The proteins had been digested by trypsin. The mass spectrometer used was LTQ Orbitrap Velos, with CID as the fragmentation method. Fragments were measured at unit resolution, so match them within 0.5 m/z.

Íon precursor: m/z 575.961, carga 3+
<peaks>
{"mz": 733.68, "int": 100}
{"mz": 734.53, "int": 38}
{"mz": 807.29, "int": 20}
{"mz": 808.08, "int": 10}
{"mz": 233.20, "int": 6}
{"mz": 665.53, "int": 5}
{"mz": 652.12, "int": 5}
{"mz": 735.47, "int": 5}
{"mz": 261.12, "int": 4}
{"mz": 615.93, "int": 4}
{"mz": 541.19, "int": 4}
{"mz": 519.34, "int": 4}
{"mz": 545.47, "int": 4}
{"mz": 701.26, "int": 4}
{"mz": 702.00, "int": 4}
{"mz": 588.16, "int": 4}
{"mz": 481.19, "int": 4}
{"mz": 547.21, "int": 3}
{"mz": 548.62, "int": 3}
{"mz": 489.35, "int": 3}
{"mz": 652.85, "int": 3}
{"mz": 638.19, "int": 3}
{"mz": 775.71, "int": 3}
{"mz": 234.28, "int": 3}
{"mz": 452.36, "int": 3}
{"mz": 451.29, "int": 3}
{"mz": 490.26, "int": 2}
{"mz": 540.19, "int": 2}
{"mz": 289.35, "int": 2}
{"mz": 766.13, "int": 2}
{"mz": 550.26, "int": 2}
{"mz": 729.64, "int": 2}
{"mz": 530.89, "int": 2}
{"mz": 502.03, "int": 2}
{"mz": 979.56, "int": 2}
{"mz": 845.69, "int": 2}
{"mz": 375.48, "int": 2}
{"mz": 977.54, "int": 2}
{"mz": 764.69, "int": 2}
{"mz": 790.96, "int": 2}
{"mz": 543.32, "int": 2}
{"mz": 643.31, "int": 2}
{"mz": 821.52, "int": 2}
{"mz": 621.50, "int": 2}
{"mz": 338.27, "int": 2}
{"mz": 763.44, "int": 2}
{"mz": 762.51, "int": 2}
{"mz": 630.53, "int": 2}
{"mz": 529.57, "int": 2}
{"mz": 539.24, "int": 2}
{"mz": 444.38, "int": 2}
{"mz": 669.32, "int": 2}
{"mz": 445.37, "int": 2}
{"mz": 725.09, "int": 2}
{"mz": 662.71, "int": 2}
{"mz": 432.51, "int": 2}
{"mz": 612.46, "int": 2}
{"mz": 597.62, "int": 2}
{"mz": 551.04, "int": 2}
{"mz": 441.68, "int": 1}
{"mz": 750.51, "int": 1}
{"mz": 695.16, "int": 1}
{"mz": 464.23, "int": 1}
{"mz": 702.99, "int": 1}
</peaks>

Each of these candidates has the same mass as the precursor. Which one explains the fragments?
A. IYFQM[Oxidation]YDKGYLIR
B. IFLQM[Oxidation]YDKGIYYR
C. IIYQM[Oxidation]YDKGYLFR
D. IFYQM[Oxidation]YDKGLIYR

Choice D (IFYQM[Oxidation]YDKGLIYR). Count the b and y ions that match: 8 for A, 8 for B, 6 for C and 13 for D.

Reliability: high, 99%
Assigned peaks: 233.20 a2+, 261.12 b2+, 375.48 y6++, 451.29 y3+, 652.12 y10++, 733.68 y11++, 807.29 y12++, 977.54 b7+